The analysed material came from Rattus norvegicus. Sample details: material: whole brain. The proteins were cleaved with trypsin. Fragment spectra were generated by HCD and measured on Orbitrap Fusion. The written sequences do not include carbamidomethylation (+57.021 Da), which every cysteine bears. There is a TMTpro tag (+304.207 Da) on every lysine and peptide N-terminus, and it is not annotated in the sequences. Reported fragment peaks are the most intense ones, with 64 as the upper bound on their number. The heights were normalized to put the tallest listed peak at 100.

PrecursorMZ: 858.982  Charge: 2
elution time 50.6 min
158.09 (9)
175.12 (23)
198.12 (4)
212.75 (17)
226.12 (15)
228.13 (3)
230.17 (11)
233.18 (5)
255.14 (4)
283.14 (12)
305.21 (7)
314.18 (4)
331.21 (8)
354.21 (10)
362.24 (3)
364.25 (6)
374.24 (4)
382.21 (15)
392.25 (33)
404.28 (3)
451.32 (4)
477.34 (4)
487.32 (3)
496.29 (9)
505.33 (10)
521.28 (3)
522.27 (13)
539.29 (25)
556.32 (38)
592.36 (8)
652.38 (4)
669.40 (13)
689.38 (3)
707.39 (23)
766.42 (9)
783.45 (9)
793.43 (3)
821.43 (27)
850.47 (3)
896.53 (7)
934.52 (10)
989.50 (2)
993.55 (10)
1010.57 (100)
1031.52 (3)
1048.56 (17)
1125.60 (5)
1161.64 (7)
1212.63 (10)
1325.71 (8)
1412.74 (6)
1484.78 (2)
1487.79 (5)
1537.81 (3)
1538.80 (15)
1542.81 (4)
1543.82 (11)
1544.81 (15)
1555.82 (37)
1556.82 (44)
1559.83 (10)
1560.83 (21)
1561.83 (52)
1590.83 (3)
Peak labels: 175.12 is y1 +R | 331.21 is y3 +GV | 556.32 is y5 +PQ | 669.40 is y6 +L | 783.45 is y7 +N | 896.53 is y8 +I | 1010.57 is y9 +N | 1125.60 is y10 +D | 1212.63 is y11 +S | 1325.71 is y12 +L | 392.25 is b1 +S | 505.33 is b2 +L | 592.36 is b3 +S | 707.39 is b4 +D | 821.43 is b5 +N | 934.52 is b6 +I | 1048.56 is b7 +N | 1161.64 is b8 +L | 158.09 is y1-NH3 | 314.18 is y3-NH3 | 539.29 is y5-NH3 | 652.38 is y6-NH3 | 766.42 is y7-NH3 | 993.55 is y9-NH3 | 487.32 is b2-H2O | 689.38 is b4-H2O | 1031.52 is b7-NH3 | 364.25 is a1 | 477.34 is a2 | 793.43 is a5 | 850.47 is prec-NH3++ | 198.12 is internal-PQ-CO | 226.12 is internal-PQ | 228.13 is internal-NI | 283.14 is internal-PQG | 382.21 is internal-PQGV | 305.21 is tag ion
Candidate: SLSDNINLPQGVR [very high]
Modifications: only the fixed ones; Calculated monoisotopic mass: 1715.9491 Da; Share of listed intensity explained: 61%; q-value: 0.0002; From protein: RCG23159, isoform CRA_a (Dcx, A6KG86); Protein positions: 90-102; Neutral mass: 1715.949 Da; Order not shown by the fragments: P9-Q10, G11-V12